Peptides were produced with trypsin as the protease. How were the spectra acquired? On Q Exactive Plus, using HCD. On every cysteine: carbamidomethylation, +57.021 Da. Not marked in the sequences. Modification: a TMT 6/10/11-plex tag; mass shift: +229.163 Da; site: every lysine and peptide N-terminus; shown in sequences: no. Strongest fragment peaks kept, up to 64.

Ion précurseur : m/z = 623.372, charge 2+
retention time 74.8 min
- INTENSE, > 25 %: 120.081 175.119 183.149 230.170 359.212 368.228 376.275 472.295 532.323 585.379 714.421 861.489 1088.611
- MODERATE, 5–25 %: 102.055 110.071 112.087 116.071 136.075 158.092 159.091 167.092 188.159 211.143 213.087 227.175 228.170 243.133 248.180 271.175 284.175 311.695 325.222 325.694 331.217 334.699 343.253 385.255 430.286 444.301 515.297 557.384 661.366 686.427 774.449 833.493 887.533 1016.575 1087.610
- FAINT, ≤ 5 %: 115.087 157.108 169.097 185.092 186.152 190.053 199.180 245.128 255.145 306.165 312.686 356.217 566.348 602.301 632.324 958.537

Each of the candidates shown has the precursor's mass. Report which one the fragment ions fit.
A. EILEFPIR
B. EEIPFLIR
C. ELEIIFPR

A: EILEFPIR.

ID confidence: high, 99%
Fragment assignments: 175.119 [y1], 714.421 [b4], 230.170 [intact tag], 532.323 [y4], 359.212 [b1], 120.081 [imm F], 472.295 [b2], 861.489 [b5], 368.228 [y3-NH3], 585.379 [b3], 183.149 [int. PI-CO], 331.217 [a1], 887.533 [y7], 211.143 [int. PI], 385.255 [y3], 158.092 [y1-NH3], 444.301 [a2], 686.427 [a4], 515.297 [y4-NH3], 774.449 [y6], 833.493 [a5], 271.175 [y2-NH3], 102.055 [imm E], 112.087 [imm R-NH3], 661.366 [y5], 243.133 [int. LE], 227.175 [int. IL], 557.384 [a3], 245.128 [int. FP], 958.537 [b6], 356.217 [int. ILE], 199.180 [int. IL-CO], 157.108 [y1-H2O]